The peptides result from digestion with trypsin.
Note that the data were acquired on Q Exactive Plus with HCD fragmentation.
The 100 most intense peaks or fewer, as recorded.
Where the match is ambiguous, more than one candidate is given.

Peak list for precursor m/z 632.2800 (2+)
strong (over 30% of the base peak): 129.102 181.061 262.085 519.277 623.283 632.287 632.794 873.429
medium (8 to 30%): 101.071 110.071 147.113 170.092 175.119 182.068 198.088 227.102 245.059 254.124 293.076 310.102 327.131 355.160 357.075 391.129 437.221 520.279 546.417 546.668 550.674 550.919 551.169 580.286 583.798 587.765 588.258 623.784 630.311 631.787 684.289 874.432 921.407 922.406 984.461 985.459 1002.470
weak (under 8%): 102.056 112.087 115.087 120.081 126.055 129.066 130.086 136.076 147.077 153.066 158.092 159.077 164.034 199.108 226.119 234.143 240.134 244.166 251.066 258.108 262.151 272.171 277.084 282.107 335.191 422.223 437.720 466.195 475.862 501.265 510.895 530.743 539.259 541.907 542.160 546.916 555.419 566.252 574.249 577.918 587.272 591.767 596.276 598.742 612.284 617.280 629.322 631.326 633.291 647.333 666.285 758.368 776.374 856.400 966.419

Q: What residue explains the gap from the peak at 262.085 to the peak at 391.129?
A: The interval measures 129.044 and matches glutamate (E), residue mass 129.043.

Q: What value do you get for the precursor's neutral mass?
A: 1262.545 Da, obtained as 2 × (m/z − 1.00728).

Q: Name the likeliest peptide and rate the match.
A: NM[Oxidation]EPEQPSTSK (confident, 99%)

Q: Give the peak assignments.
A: 147.113 (y1); 234.143 (y2); 335.191 (y3); 422.223 (y4); 519.277 (y5); 647.333 (y6); 776.374 (y7); 873.429 (y8); 437.221 (y8^2+); 1002.470 (y9); 262.085 (b2); 391.129 (b3); 129.102 (y1-H2O); 130.086 (y1-NH3); 501.265 (y5-H2O); 629.322 (y6-H2O); 630.311 (y6-NH3); 758.368 (y7-H2O); 856.400 (y8-NH3); 984.461 (y9-H2O); 566.252 (y10-H2O^2+); 198.088 (b2-CH4SO); 245.059 (b2-NH3); 327.131 (b3-CH4SO); 966.419 (b9-CH4SO); 199.108 (internal EP-CO); 226.119 (internal QP); 227.102 (internal EP); 258.108 (internal EQ); 277.084 (internal M[Oxidation]E); 355.160 (internal PEQ); 101.071 (Imm-Q); 102.056 (Imm-E); 437.720 (y8^2+ 13C); 520.279 (y5 13C); 874.432 (y8 13C); 985.459 (y9-H2O 13C)

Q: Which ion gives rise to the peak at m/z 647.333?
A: You are looking at y6 at m/z 647.333, which corresponds to the last 6 residues (QPSTSK), charge 1+.